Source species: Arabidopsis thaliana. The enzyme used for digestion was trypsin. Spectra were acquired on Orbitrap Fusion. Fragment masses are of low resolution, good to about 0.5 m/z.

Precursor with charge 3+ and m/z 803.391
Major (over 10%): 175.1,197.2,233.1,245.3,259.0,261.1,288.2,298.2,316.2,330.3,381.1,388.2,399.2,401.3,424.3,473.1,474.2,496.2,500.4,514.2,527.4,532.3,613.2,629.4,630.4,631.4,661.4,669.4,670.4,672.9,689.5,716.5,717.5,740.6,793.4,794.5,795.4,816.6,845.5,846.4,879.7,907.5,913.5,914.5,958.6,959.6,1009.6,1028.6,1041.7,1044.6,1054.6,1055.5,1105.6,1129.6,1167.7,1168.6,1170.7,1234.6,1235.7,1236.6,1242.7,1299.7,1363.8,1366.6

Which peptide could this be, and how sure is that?
EWTDVSDLVEEM[+15.9949]LESEVLIR
Estimated probability: 99%

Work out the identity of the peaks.
175.1 y1 +R; 288.2 y2 +I; 401.3 y3 +L; 500.4 y4 +V; 629.4 y5 +E; 716.5 y6 +S; 845.5 y7 +E; 958.6 y8 +L; 1105.6 y9 +M[+15.9949]; 1234.6 y10 +E; 1363.8 y11 +E; 316.2 b2 +EW; 532.3 b4 +TD; 631.4 b5 +V; 298.2 b2-H2O; 399.2 b3-H2O; 514.2 b4-H2O; 846.4 y7 M+1; 959.6 y8 M+1; 1235.7 y10 M+1